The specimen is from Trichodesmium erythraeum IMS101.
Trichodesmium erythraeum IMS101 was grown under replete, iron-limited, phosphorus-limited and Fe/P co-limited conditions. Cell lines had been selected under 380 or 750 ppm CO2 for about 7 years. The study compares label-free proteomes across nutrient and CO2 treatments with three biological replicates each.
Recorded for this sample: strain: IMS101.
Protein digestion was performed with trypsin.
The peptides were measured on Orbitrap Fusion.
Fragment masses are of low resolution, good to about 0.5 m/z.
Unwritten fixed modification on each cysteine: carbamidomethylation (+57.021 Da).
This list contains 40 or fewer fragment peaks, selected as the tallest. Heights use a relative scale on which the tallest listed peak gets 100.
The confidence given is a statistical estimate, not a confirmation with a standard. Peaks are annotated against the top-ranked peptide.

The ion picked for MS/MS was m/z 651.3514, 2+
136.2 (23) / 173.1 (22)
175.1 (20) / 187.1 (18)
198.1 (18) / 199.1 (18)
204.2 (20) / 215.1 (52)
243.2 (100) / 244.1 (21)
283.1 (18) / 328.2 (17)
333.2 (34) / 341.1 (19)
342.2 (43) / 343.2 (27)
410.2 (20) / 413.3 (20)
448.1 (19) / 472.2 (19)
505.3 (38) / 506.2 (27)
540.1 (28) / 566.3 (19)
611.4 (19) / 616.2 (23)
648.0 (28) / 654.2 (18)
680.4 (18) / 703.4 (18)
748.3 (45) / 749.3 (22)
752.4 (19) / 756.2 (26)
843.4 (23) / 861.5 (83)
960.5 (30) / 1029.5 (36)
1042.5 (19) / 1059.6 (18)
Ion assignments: 333.2 y3 +SVK, 448.1 y4 +N[+0.9840], 505.3 y5 +G, 748.3 y7 +NE, 861.5 y8 +L, 960.5 y9 +V, 1059.6 y10 +V, 243.2 b2 +LE, 342.2 b3 +V, 843.4 y8-18, 215.1 a2, 413.3 a4, 749.3 y7 iso1
Potential peptides: {"LEVVLNEGN[+0.9840]SVK": "98%"}
Mods: deamidation on N9
Chemical formula: C56H96N14O21
Calculated mass: 1300.6874 Da
Protein match: Ribosome-binding ATPase YchF (ychF, Q116H3)
Location: 167-178
Order taken from the database: L1-E2, N6-E7, S10-K12